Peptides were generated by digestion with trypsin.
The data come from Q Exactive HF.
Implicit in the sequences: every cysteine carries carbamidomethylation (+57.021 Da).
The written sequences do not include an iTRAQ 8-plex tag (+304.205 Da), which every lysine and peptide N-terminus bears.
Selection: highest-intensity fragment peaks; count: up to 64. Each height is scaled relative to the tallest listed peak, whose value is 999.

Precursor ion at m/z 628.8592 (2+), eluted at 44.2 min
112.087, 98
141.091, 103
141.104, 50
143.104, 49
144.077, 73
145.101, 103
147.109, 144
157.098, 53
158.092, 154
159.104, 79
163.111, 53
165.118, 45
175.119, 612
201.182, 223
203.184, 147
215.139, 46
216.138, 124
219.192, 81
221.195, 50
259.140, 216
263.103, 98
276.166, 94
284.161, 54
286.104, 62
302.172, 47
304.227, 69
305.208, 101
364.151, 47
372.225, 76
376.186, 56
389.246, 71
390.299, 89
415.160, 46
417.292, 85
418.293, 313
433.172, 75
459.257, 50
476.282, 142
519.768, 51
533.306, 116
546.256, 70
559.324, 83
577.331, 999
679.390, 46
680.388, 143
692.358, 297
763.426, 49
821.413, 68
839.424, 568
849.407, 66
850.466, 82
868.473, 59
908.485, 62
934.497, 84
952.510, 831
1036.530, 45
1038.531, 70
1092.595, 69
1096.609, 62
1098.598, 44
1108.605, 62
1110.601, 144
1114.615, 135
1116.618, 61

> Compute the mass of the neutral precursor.
First m/z − 1.00728, then × 2: 1255.704 Da.

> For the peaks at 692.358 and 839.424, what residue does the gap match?
A gap of 147.066 fits phenylalanine (F), residue mass 147.068.

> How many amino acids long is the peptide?
Length: 8 residues.

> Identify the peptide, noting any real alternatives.
IFDTSLTR (99%)

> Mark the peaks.
  112.087 immonium R-NH3
  158.092 y1-NH3+
  175.119 y1+
  215.139 internal LT
  259.140 y2-NH3+
  263.103 internal FD
  276.166 y2+
  284.161 internal TSL-H2O
  302.172 internal TSL
  364.151 internal FDT
  372.225 y3-NH3+
  389.246 y3+
  390.299 a1+
  418.293 b1+
  459.257 y4-NH3+
  476.282 y4+
  559.324 y5-H2O+
  577.331 y5+
  680.388 b3+
  692.358 y6+
  763.426 b4-H2O+
  821.413 y7-H2O+
  839.424 y7+
  850.466 b5-H2O+
  868.473 b5+

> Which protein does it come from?
peptidylprolyl isomerase (A0A8C2NF39), residues 235 to 242 (shared; other genes: 3).

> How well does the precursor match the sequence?
The m/z should be 628.8612 in theory, so the error is -3.2 ppm.

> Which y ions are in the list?
y1, y2, y3, y4, y5, y6 and y7.

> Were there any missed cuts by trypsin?
None.